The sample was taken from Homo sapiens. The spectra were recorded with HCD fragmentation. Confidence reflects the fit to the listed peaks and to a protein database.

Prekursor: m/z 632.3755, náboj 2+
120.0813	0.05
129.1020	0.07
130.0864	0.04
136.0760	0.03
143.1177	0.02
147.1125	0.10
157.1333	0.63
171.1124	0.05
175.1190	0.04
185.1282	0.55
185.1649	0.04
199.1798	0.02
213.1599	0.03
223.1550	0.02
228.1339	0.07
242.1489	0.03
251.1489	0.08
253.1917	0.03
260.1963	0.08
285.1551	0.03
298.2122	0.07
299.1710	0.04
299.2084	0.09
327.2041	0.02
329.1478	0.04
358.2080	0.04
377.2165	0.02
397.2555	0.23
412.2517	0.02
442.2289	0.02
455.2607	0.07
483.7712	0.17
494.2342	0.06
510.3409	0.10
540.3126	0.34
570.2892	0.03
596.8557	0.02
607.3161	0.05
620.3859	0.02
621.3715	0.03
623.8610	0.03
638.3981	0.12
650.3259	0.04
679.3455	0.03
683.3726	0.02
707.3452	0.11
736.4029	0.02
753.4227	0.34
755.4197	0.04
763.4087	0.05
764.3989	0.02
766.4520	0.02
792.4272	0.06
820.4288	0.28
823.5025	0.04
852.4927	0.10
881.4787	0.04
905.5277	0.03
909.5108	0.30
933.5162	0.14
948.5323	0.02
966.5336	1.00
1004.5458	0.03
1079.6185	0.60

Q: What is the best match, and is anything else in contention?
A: AILGGVDQIHIK
Match confidence: high, 99%

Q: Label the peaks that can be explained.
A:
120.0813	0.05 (unassigned)
129.1020	0.07 (y(1)-H2O)
130.0864	0.04 (y(1)-NH3)
136.0760	0.03 (unassigned)
143.1177	0.02 (internal LG-CO)
147.1125	0.10 (y(1))
157.1333	0.63 (a(2))
171.1124	0.05 (internal LG)
175.1190	0.04 (unassigned)
185.1282	0.55 (b(2))
185.1649	0.04 (unassigned)
199.1798	0.02 (unassigned)
213.1599	0.03 (unassigned)
223.1550	0.02 (internal IH-CO)
228.1339	0.07 (internal LGG)
242.1489	0.03 (internal QI)
251.1489	0.08 (internal IH)
253.1917	0.03 (unassigned)
260.1963	0.08 (y(2))
285.1551	0.03 (unassigned)
298.2122	0.07 (b(3))
299.1710	0.04 (unassigned)
299.2084	0.09 (unassigned)
327.2041	0.02 (internal LGGV)
329.1478	0.04 (internal GGVD)
358.2080	0.04 (unassigned)
377.2165	0.02 (y(6)²⁺)
397.2555	0.23 (y(3))
412.2517	0.02 (b(5))
442.2289	0.02 (unassigned)
455.2607	0.07 (y(8)²⁺)
483.7712	0.17 (y(9)²⁺)
494.2342	0.06 (internal DQIH)
510.3409	0.10 (y(4))
540.3126	0.34 (y(10)²⁺)
570.2892	0.03 (unassigned)
596.8557	0.02 (y(11)²⁺)
607.3161	0.05 (unassigned)
620.3859	0.02 (unassigned)
621.3715	0.03 (y(5)-NH3)
623.8610	0.03 (prec-NH3²⁺)
638.3981	0.12 (y(5))
650.3259	0.04 (unassigned)
679.3455	0.03 (unassigned)
683.3726	0.02 (unassigned)
707.3452	0.11 (unassigned)
736.4029	0.02 (b(8)-H2O)
753.4227	0.34 (y(6))
755.4197	0.04 (unassigned)
763.4087	0.05 (unassigned)
764.3989	0.02 (unassigned)
766.4520	0.02 (unassigned)
792.4272	0.06 (unassigned)
820.4288	0.28 (unassigned)
823.5025	0.04 (unassigned)
852.4927	0.10 (y(7))
881.4787	0.04 (unassigned)
905.5277	0.03 (unassigned)
909.5108	0.30 (y(8))
933.5162	0.14 (unassigned)
948.5323	0.02 (y(9)-H2O)
966.5336	1.00 (y(9))
1004.5458	0.03 (b(10))
1079.6185	0.60 (y(10))

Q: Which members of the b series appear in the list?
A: b2, b3, b5 and b10.

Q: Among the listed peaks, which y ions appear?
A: y1, y2, y3, y4, y5, y6, y7, y8, y9, y10 and y11.

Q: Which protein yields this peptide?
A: RNA 2'-O-methyltransferase FBLL1 (FBLL1, A6NHQ2), residues 159 to 170; number of other genes with the same peptide: 1.